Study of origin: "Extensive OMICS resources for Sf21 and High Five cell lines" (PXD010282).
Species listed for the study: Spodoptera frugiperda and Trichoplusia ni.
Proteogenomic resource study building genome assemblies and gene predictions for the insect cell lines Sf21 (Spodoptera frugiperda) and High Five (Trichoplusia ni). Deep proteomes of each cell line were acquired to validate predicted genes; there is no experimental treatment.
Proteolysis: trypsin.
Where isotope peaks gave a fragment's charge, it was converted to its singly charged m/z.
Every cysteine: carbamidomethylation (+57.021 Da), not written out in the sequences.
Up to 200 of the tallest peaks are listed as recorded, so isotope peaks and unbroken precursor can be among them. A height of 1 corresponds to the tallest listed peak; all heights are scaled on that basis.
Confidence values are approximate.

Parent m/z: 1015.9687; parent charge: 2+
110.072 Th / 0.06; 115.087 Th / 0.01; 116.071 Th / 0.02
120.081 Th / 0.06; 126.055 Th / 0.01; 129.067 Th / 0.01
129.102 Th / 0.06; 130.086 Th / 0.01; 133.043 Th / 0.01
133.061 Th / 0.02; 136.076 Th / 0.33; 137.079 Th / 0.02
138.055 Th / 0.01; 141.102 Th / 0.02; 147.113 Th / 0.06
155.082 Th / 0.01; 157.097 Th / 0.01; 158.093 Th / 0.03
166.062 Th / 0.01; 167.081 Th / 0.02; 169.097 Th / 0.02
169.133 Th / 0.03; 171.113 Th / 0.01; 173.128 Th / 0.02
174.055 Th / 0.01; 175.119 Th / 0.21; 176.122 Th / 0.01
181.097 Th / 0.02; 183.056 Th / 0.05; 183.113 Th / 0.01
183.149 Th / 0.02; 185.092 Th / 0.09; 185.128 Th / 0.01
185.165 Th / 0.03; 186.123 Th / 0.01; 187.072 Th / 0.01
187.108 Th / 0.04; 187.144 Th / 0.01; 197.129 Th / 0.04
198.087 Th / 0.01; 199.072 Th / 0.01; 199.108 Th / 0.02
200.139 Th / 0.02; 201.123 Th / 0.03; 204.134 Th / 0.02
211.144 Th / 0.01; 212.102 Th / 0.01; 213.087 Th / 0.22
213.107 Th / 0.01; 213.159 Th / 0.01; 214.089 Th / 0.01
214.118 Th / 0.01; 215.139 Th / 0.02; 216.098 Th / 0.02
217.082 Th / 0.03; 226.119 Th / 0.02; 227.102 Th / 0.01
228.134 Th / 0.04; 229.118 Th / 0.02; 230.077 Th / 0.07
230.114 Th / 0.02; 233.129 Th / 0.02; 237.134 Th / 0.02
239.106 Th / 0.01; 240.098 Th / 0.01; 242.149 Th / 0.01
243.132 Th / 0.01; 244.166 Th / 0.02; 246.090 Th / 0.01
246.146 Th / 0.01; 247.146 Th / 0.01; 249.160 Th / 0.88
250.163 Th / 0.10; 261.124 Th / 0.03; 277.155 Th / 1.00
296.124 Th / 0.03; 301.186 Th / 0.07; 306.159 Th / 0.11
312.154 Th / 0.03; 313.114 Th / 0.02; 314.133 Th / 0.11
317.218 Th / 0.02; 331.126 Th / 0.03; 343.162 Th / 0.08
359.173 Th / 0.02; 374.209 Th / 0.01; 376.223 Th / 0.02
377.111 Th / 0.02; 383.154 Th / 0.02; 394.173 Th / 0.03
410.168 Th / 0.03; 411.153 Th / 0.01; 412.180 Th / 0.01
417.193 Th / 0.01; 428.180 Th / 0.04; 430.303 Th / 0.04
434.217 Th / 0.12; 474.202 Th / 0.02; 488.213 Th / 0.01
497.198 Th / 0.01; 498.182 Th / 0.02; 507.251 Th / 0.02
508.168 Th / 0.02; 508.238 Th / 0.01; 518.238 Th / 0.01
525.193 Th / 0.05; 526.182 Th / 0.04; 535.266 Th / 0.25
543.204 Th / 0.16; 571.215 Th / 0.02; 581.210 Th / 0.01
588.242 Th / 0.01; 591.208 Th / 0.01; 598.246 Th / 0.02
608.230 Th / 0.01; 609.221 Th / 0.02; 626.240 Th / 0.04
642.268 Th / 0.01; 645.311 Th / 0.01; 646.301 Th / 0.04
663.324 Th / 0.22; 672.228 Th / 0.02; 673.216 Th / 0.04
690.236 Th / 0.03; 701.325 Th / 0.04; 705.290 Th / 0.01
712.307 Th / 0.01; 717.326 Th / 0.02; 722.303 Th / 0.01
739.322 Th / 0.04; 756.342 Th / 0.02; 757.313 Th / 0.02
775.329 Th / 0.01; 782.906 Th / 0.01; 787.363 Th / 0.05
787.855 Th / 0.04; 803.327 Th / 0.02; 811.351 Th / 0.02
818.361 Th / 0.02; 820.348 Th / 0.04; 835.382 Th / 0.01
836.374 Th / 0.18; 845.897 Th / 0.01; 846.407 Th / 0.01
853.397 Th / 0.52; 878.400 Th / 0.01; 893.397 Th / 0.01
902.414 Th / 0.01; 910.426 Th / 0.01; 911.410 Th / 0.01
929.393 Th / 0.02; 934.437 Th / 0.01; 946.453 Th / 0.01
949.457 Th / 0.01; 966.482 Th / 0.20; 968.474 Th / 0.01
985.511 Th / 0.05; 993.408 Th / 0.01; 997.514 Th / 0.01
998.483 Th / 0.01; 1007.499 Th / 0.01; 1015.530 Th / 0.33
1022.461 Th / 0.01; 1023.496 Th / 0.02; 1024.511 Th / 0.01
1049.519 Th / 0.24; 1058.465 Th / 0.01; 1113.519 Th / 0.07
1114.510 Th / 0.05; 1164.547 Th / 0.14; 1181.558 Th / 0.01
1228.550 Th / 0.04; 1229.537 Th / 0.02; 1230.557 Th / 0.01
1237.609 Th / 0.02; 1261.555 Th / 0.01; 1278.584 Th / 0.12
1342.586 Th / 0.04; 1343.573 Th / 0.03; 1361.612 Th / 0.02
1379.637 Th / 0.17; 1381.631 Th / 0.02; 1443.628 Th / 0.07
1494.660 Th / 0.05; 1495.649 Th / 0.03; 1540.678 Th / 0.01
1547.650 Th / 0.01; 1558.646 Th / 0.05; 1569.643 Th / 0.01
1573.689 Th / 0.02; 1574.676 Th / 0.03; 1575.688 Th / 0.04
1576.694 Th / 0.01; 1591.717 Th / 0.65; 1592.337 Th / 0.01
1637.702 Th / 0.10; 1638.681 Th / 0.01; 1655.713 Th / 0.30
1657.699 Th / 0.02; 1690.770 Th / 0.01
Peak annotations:
y1 +R: 175.119
y2 +M: 306.159
y3 +Q: 434.217
y4 +T: 535.266
y5 +Q: 663.324
y6 +W(+3.99): 853.397
y7 +I: 966.482
y8 +M(+15.99): 1113.519
y9 +D: 1228.550
y10 +N: 1342.586
y11 +T: 1443.628
y13 +PD: 1655.713
y15^2 +LV: 934.437
b2 +YL: 277.155
b3 +V: 376.223
y1-NH3: 158.093
y3-NH3: 417.193
y4-NH3: 518.238
y5-H2O: 645.311
y5-NH3: 646.301
y6-H2O: 835.382
y6-NH3: 836.374
y7-NH3: 949.457
y8-CH4SO: 1049.519
y9-CH4SO: 1164.547
y10-CH4SO: 1278.584
y11-CH4SO: 1379.637
y12-CH4SO: 1494.660
y13-CH4SO: 1591.717
y13-H2O: 1637.702
y13-NH3: 1638.681
a2: 249.160
int(VP-CO): 169.133
int(PD-CO): 185.092
int(LV-CO): 185.165
int(VP): 197.129
int(TN-H2O): 198.087
int(DT-H2O): 199.072
int(QT-H2O): 212.102
int(PD): 213.087
int(LV): 213.159
int(TN): 216.098
int(DT): 217.082
int(ND): 230.077
int(QT): 230.114
int(M(+15.99)I-CO): 233.129
int(M(+15.99)I): 261.124
int(PDT-H2O): 296.124
int(VPD): 312.154
int(DTN-H2O): 313.114
int(PDT): 314.133
int(DTN): 331.126
int(NDM(+15.99)): 377.111
int(PDTN): 428.180
int(PDTND): 543.204
int(PDTNDM(+15.99)): 690.236
imm Y: 136.076
imm Y+i: 137.079
y1+i: 176.122
int(PD)+i: 214.089
a2+i: 250.163
Suggested sequence: YLVPDTNDM(+15.99)IW(+3.99)QTQMR (0.90)
Modified residues: oxidation on M9 and oxidation to kynurenine on W11; Calculated mass: 2029.9237 Da